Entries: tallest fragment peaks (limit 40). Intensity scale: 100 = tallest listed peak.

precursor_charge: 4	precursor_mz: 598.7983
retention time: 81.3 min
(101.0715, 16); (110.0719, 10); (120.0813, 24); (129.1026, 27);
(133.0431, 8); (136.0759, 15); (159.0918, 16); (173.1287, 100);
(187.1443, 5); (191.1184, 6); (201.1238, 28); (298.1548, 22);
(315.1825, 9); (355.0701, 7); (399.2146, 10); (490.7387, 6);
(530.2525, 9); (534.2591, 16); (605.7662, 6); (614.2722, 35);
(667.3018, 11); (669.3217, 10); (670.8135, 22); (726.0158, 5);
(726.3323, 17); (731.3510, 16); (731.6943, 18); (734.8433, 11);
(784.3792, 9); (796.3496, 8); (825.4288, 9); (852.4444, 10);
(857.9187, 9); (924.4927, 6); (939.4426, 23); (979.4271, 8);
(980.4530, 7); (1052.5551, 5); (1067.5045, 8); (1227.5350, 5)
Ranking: {"TVWKYFVQLC(cam)SALEHMHSR": 0.99}
Modifications: carbamidomethylation on C10
Monoisotopic mass: 2391.1616 Da
Matched intensity: 81%
Backbone bonds with an ion: 14 of 18
Protein match: Serine/threonine-protein kinase Nek7 (NEK7, Q8TDX7)
Location: 137-155
Order not fixed by the main ion series: T1-V2, A12-L13, H17-R19
Identified fragments: 101.07 = immonium Q | 110.07 = immonium H | 120.08 = immonium F | 133.04 = immonium C(cam) | 136.08 = immonium Y | 159.09 = immonium W | 173.13 = a2 | 201.12 = b2 | 315.18 = WK internal | 399.21 = y3 | 490.74 = y8(2+) | 530.25 = y4 | 534.26 = y9(2+) | 605.77 = y10-NH3(2+) | 614.27 = y10(2+) | 667.30 = y5 | 669.32 = y16(3+) | 670.81 = y11(2+) | 726.33 = y12-NH3(2+) | 731.35 = y17(3+) | 734.84 = y12(2+) | 784.38 = y13(2+) | 796.35 = y6 | 825.43 = b6 | 857.92 = y14(2+) | 924.49 = b7 | 939.44 = y15(2+) | 1052.56 = b8 | 1067.50 = y9 | 1227.54 = y10

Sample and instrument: Sample from Homo sapiens. Experimental condition: extract: K-GG peptide immunoprecipitation; treatment: none. Protease used: trypsin. Acquired with HCD fragmentation.